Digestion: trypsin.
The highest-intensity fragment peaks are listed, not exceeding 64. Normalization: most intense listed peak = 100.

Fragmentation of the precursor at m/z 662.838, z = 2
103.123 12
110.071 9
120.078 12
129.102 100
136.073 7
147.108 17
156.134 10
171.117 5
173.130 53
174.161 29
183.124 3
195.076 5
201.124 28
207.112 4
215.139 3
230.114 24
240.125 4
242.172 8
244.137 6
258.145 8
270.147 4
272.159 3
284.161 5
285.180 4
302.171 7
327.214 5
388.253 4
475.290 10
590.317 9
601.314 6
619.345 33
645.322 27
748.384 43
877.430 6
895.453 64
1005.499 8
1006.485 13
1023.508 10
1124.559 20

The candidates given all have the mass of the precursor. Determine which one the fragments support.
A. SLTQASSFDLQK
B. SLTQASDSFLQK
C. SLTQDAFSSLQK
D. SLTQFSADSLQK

D, SLTQFSADSLQK. Matches (b and y ions) = 6 for A, 6 for B, 7 for C and 9 for D.

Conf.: 99%
Marked peaks:
388.253,y3
475.290,y4
590.317,y5
748.384,y7
895.453,y8
1023.508,y9
1124.559,y10
201.124,b2
302.171,b3
129.102,y1-H2O
258.145,y2-NH3
877.430,y8-H2O
1005.499,y9-H2O
1006.485,y9-NH3
284.161,b3-H2O
173.130,a2
215.139,int. LT
230.114,int. TQ
120.078,imm F